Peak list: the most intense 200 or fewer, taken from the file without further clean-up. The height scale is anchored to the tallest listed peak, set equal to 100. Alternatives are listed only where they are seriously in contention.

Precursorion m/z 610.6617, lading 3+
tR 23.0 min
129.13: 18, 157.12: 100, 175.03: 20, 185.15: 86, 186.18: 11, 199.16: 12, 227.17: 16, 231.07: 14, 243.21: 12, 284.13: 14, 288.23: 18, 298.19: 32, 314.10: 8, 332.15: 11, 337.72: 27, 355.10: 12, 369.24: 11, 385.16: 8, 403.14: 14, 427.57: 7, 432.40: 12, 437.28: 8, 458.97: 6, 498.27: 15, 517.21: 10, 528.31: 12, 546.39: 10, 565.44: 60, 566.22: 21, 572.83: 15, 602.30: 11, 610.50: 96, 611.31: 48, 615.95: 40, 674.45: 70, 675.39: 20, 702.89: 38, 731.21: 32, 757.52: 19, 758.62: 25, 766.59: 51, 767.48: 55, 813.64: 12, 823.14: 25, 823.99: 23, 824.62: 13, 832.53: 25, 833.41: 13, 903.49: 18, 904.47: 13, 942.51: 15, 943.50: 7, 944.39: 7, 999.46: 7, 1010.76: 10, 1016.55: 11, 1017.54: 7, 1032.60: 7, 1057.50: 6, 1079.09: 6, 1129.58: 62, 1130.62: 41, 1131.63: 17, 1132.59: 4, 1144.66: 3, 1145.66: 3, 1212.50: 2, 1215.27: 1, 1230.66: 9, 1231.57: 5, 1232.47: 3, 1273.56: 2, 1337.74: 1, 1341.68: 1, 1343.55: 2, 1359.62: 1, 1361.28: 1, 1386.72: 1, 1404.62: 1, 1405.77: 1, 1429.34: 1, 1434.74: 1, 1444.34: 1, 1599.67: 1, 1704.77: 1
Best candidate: ALLATETPEASAPGTSGKK selected as M+1 (highly likely); KQISKDLALGTDAEGQR (less likely)
More than one sequence is compatible with the scan.
Elemental formula: C78H133N21O29
Theoretical neutral mass: 1827.9578 Da
Bonds covered: 11 of 18
Neutral mass: 1828.963 Da (M+1 peak)
Order taken from the database: A1-L2, S11-A12, P13-S16, G17-K19
Peak labels (first sequence): 129.13 -> y1-H2O+ | 157.12 -> a2+ | 185.15 -> b2+ | 298.19 -> b3+ | 332.15 -> y3+ | 337.72 -> y7++ | 369.24 -> b4+ | 517.21 -> y11++ | 565.44 -> y12++ | 615.95 -> y13++ | 674.45 -> y7+ | 675.39 -> y7+ isotope | 731.21 -> y15++ | 757.52 -> y16-H2O++ | 766.59 -> y16++ | 823.14 -> y17++ | 832.53 -> y9+ | 833.41 -> y9+ isotope | 903.49 -> y10+ | 904.47 -> y10+ isotope | 1032.60 -> y11+ | 1129.58 -> y12+ | 1130.62 -> y12+ isotope | 1230.66 -> y13+ | 1231.57 -> y13+ isotope | 1359.62 -> y14+

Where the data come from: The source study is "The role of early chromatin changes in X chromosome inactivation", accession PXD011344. The sample analysed here came from Mus musculus. The sample: strain: TX1072 female embryonic stem cell line or derived clone; material: embryonic stem cell nuclear extract; extract: anti-FLAG immunoprecipitation, on-bead digest. Protease for the digest: trypsin. MS2 spectra: HCD, acquired on Orbitrap Fusion. The fragment scans are low resolution (about ±0.5 m/z).